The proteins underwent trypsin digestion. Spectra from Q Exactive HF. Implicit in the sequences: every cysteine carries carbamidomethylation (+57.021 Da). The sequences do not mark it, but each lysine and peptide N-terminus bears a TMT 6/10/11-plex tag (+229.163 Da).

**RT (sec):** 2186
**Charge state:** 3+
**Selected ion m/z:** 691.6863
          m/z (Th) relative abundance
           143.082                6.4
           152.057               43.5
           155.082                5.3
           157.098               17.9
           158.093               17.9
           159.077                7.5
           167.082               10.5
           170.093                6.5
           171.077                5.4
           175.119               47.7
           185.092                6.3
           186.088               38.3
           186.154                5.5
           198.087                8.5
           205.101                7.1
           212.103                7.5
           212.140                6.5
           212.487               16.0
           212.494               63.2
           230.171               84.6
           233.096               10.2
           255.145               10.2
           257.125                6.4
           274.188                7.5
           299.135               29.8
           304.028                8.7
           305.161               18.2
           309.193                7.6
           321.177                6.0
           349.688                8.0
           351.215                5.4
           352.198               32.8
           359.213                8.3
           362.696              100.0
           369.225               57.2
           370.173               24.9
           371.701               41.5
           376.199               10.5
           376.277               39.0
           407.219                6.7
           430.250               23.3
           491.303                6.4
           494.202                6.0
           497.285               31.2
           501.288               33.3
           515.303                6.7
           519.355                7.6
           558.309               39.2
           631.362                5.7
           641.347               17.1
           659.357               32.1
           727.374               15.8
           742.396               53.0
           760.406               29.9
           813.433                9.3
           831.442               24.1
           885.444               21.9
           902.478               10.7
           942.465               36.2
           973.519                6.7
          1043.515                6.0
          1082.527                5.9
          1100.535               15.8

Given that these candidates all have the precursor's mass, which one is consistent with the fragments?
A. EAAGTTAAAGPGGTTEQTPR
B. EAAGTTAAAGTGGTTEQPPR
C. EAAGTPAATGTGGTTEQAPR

Candidate B. Matches (b and y ions) = 12 for A, 17 for B and 6 for C.

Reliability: 99%
Peak identities:
* 230.17 = whole tag
* 369.23 = y3
* 742.40 = b6-H2O
* 175.12 = y1
* 558.31 = b4
* 942.47 = y9
* 501.29 = b3
* 352.20 = y3-NH3
* 659.36 = b5
* 497.29 = y4
* 760.41 = b6
* 831.44 = b7
* 430.25 = b2
* 885.44 = y8
* 158.09 = y1-NH3
* 641.35 = b5-H2O
* 1100.54 = y11
* 727.37 = y6
* 902.48 = b8
* 255.15 = y2-NH3
* 813.43 = b7-H2O
* 359.21 = b1
* 159.08 = int GT
* 973.52 = b9
* 143.08 = int AA
* 1043.52 = y10
* 1082.53 = y11-H2O
* 631.36 = a5
* 351.22 = y3-H2O